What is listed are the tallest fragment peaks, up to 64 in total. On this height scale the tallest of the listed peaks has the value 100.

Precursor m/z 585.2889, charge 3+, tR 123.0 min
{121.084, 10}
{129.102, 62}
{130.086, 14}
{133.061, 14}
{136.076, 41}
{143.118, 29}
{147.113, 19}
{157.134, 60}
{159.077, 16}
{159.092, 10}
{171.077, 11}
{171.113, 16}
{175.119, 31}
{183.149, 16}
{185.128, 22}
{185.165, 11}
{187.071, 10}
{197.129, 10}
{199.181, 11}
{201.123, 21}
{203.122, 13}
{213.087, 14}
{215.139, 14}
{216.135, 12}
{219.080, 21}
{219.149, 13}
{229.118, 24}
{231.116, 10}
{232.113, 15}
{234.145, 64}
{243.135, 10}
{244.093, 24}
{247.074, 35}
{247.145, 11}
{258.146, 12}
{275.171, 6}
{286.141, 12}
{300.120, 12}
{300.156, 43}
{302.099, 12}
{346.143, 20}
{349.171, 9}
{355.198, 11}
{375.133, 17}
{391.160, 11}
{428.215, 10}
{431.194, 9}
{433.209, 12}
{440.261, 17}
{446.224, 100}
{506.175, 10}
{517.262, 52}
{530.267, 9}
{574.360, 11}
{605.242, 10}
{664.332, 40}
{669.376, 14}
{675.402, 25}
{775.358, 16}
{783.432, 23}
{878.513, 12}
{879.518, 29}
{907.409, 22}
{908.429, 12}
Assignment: ALDMVFGIDQFAPDSK
Certainty: almost certain, 99%
Backbone bonds with an ion: 11 of 15; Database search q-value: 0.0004; From protein: Uncharacterized protein (NEMVEDRAFT_v1g246312, A7SN52); Organism: Nematostella vectensis; Observed mass: 1752.845 Da; Stretches of unproven order: A1-L2, F6-I8, D9-Q10
Peak identities:
y1: 147.113
y2: 234.145
y3: 349.171
y4: 446.224
y5: 517.262
y6: 664.332
y8: 907.409
b2: 185.128
b3: 300.156
b4: 431.194
b5: 530.267
y1-18: 129.102
y1-17: 130.086
y2-18: 216.135
y4-18: 428.215
y7-17: 775.358
a2: 157.134
internal GID: 286.141
internal PDS: 300.120
internal DMV: 346.143
internal DQF: 391.160
internal FGID: 433.209

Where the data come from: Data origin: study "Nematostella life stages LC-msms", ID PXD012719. Sample: Nematostella vectensis. The proteins had been digested by trypsin. The measurements used Q Exactive as the mass spectrometer and HCD for fragmentation.